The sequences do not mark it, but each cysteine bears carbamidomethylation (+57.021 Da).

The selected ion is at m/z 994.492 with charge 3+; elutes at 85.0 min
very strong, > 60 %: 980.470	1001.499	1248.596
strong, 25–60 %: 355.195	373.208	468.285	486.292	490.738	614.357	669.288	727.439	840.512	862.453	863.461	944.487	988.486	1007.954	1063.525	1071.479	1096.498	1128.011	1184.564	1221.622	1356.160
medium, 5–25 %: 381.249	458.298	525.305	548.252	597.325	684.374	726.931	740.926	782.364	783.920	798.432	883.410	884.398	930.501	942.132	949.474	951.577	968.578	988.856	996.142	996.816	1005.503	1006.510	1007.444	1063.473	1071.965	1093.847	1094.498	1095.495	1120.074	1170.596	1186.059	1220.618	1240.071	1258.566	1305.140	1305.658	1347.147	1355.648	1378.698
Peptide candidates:
1. SALTIQLIQNHFIDEYDPTIEDSYR | 99%
Modifications: none; Molecular formula: C133H201N33O45; Bonds covered: 14 of 24
Peak labels:
355.20: b(4)-H2O
373.21: b(4)
458.30: a(5)
468.29: b(5)-H2O
486.29: b(5)
490.74: y(8)²⁺
548.25: y(9)²⁺
597.33: b(6)-NH3
614.36: b(6)
669.29: y(5)
727.44: b(7)
782.36: y(6)
840.51: b(8)
862.45: b(15)²⁺
883.41: y(7)
968.58: b(9)
980.47: y(8)
988.49: parent-H2O³⁺
1001.50: b(17)²⁺
1007.44: y(16)²⁺
1071.48: y(17)²⁺
1095.50: y(9)
1128.01: y(18)²⁺
1184.56: y(19)²⁺
1221.62: b(21)²⁺
1240.07: y(20)-NH3²⁺
1248.60: y(20)²⁺
1258.57: y(10)
1305.14: y(21)²⁺
1347.15: y(22)-NH3²⁺
1355.65: y(22)²⁺
1356.16: y(22)²⁺ 13C

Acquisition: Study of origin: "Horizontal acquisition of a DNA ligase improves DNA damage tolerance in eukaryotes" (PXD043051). Derived from Adineta vaga. Conditions of this sample: material: whole animal soluble protein extract. Enzyme: trypsin. Mass spectrometer: timsTOF Pro.